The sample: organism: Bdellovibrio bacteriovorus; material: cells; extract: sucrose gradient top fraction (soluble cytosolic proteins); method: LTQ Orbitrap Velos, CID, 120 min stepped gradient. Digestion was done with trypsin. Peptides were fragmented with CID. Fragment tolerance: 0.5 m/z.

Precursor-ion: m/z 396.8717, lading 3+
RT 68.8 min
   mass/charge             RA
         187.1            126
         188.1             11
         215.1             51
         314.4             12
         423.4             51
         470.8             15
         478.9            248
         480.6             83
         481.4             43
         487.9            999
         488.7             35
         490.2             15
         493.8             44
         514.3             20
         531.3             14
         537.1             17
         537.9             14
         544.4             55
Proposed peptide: TIEAFHDLSR
Confidence: 99%
PTMs: none
Chemical formula: C52H81N15O17
Theoretical neutral mass: 1187.5935 Da
Precursor error: -0.2 ppm
Backbone bonds with an ion: 2 of 9
Protein match: Fructose-1,6-bisphosphatase (B9G79_09485, A0A1Z3N8K7)
Protein positions: 307-316
Species: Bdellovibrio bacteriovorus
Neutral mass: 1187.593 Da
Annotated peaks:
m/z 423.4: y7++
m/z 487.9: y8++ +E
m/z 215.1: b2 +TI
m/z 478.9: y8-H2O++
m/z 187.1: a2